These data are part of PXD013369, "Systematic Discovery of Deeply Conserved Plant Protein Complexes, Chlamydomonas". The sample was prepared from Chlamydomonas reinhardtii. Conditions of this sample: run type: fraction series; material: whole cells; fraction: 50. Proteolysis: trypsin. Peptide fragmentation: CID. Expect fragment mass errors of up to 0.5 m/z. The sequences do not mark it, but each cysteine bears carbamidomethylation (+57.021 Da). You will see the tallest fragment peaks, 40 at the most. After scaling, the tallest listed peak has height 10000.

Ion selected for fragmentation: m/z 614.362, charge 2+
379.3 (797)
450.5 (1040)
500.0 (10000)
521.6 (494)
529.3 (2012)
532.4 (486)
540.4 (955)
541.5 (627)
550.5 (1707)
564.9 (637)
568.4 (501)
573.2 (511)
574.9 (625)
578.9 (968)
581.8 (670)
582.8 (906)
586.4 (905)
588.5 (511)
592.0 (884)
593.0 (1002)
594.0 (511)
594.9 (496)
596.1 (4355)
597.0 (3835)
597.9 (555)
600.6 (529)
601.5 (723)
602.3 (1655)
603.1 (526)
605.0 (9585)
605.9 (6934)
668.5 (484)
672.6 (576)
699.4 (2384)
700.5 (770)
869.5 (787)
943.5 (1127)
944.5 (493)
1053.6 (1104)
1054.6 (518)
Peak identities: 699.4 y6 | 943.5 y8 +ED | 550.5 y9++ +R | 529.3 b4 | 869.5 b7 +NII | 1053.6 b9 +AL | 568.4 y5-NH3 | 605.0 precursor-H2O++ | 700.5 y6 M+1 | 944.5 y8 M+1 | 1054.6 b9 M+1
Call: KREDNIIALR
ID confidence: confident, 99%
Alternatives: none
Modified residues: none
Elemental formula: C52H94N18O16
Share of listed intensity explained: 33%
Species: Chlamydomonas reinhardtii
Residues the ladder does not order: E3-D4, N5-I7, A8-L9